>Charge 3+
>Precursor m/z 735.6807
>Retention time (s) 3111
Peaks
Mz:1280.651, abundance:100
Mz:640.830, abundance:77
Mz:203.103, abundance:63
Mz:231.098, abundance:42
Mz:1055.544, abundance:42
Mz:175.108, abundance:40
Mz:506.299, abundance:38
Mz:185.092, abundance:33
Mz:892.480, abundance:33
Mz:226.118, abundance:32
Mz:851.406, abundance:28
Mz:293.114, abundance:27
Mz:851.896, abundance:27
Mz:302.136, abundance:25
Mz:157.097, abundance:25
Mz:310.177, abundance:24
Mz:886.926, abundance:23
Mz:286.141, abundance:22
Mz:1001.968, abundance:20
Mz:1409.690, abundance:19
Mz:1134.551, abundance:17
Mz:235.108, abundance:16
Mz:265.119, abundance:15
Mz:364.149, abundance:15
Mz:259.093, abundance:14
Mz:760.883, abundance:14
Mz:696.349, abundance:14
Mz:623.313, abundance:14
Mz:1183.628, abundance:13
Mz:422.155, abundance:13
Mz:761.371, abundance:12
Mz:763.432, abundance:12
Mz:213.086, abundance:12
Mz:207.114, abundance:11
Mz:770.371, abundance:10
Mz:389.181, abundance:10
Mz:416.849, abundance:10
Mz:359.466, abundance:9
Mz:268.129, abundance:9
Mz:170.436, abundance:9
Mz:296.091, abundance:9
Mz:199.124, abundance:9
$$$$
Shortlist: {"TTTEAYEEPQYEEKPVYK": "firm"}
Chemical formula: C99H145N21O36; Mass error: +1.9 ppm; Matched intensity: 81%; Bond coverage: 10 of 17; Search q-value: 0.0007; Stretches of unproven order: T3-E4, Y6-E7, P9-Q10, E13-K14, P15-V16, Y17-K18
Annotation:
1280.651 y10+
640.830 y10++
203.103 b2+
231.098 internal TE
1055.544 y8+
175.108 a2+
506.299 y4+
185.092 b2-H2O+
892.480 y7+
226.118 internal PQ
851.406 y13++
293.114 internal YE
302.136 internal TEA
310.177 y2+
886.926 y14++
286.141 b3-H2O+
1001.968 y16++
1409.690 y11+
235.108 internal AY
265.119 internal YE-CO
364.149 internal EAY
259.093 internal EE
696.349 y11-H2O++
422.155 internal YEE
763.432 y6+
213.086 internal TE-H2O
207.114 internal AY-CO
389.181 internal PQY

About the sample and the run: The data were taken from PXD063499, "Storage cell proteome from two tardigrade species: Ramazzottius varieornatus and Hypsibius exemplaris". Organisms in this study: Ramazzottius varieornatus and Hypsibius exemplaris. Recorded for this sample: material: storage cells; treatment: starved 48 h. The enzyme used for digestion was trypsin. The spectra come from Orbitrap Exploris 480, and fragmentation was by HCD.